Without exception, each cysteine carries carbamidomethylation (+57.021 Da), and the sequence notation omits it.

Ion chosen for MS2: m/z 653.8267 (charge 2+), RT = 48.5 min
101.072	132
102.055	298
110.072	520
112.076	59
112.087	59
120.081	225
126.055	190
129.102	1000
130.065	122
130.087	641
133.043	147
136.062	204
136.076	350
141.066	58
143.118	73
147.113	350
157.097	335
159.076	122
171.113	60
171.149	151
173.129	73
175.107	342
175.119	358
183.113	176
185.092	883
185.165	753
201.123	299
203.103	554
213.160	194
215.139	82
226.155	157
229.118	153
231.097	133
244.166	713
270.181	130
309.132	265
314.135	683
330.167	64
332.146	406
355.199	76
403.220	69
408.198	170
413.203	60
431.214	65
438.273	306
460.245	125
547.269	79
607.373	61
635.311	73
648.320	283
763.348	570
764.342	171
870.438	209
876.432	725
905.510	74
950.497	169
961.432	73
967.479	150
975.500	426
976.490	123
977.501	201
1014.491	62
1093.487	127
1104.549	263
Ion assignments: y1 (147.11); y2 (244.17); y4 (460.25); y5 (547.27); y6 (648.32); y7 (763.35); y8 (876.43); y9 (975.50); y10 (1104.55); b2 (203.10); b3 (332.15); b4 (431.21); y1-H2O (129.10); y1-NH3 (130.09); y2-H2O (226.16); y3-H2O (355.20); b2-H2O (185.09); b3-H2O (314.14); b4-H2O (413.20); a2 (175.11); a4 (403.22); int(VL-CO) (185.17); int(EV-CO) (201.12); int(VL) (213.16); int(EV) (229.12); int(TE) (231.10); int(TEV) (330.17); immonium E (102.06)
Top hit: TTEVLDTSSEPK (99%)
Chemical formula: C54H91N13O24; Monoisotopic mass: 1305.6300 Da; Precursor error: +6.8 ppm; Explained intensity: 64%; Protein: Mucin-16 (MUC16, Q8WXI7); Protein positions: 9768-9779; Organism: Homo sapiens; Measured neutral mass: 1305.639 Da; Residues whose order the peaks leave open: S9-E10

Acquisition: The sample was taken from Homo sapiens. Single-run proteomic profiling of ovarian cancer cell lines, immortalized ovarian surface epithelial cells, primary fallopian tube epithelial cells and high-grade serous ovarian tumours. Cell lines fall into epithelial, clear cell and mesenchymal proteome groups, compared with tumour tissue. Sample conditions: material: cell line; strain: OVCAR3. Protease for the digest: trypsin. Fragmentation = HCD.